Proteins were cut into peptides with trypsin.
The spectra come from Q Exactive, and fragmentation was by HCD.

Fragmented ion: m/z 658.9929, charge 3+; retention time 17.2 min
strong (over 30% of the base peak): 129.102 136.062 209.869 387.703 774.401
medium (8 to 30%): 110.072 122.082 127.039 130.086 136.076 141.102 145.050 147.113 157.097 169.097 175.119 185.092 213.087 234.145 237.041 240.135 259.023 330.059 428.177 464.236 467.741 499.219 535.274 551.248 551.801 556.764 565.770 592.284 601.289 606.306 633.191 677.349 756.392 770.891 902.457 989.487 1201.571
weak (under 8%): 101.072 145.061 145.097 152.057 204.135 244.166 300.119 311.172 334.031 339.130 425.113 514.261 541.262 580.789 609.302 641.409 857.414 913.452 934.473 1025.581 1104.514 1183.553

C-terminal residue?
Lysine, K.

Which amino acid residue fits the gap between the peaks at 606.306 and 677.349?
The gap is 71.043, which matches alanine (A), residue mass 71.037.

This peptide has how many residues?
Length: 20 residues.

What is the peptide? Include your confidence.
KKTDEATPDSGAPAAATESK
Certainty: 99%

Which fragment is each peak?
ion	m/z
b2++	129.102
b7+	774.401
b7++	387.703
internal PD	213.087
y6+	606.306
y7+	677.349
internal AP	169.097
internal AP-CO	141.102
y2+	234.145
b12+	1201.571
y1+	147.113
b12++	601.289
internal APA	240.135
b7-H2O+	756.392
y5+	535.274
y4+	464.236
b11-H2O++	556.764
b11++	565.770
y11+	989.487
y1-NH3+	130.086
internal PDSGA	428.177
y10+	902.457
b12-H2O++	592.284
internal PD-CO	185.092
internal PDS	300.119
internal PAAATE	541.262
y12+	1104.514
internal APAA	311.172
internal SG	145.061
b12-H2O+	1183.553

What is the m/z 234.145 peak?
m/z 234.145 is y2+: the last 2 residues (SK), charge 1+.